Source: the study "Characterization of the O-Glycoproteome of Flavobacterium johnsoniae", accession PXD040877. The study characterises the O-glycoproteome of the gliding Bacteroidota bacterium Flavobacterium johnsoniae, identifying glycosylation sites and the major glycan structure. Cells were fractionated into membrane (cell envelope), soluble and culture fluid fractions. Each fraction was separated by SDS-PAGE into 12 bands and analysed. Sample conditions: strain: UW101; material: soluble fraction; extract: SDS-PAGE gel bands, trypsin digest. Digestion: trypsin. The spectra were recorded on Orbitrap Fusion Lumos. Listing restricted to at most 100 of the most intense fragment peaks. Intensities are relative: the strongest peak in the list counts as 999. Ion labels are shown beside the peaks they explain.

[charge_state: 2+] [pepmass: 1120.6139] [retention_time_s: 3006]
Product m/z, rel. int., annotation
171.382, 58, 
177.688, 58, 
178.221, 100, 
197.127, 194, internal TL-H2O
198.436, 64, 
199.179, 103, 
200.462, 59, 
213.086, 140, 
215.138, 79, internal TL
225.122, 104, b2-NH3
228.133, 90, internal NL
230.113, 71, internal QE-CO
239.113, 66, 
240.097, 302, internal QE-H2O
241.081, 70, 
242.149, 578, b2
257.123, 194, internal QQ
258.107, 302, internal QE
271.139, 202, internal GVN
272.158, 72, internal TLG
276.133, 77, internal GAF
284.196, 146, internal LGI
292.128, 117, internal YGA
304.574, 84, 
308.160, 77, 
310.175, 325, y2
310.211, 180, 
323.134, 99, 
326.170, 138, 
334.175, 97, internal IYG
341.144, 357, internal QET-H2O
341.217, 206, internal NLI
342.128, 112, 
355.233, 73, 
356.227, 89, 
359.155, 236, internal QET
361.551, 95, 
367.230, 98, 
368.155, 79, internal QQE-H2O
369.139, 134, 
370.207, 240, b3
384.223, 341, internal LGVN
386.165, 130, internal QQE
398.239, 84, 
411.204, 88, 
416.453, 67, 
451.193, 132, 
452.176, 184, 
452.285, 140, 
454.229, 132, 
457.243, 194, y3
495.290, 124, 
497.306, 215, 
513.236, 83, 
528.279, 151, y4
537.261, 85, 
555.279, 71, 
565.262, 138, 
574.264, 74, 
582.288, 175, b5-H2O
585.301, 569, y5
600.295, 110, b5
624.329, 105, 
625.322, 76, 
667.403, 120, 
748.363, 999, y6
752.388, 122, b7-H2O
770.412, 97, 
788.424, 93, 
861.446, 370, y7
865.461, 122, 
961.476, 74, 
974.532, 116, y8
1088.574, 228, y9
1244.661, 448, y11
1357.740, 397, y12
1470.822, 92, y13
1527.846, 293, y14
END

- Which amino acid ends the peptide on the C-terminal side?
  Lysine [K].

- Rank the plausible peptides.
  1. LQQETLGILGVNLIYGAFYK, 99%

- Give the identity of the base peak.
  At m/z 748.363: y6, corresponding to the last 6 residues (YGAFYK), charge 1+.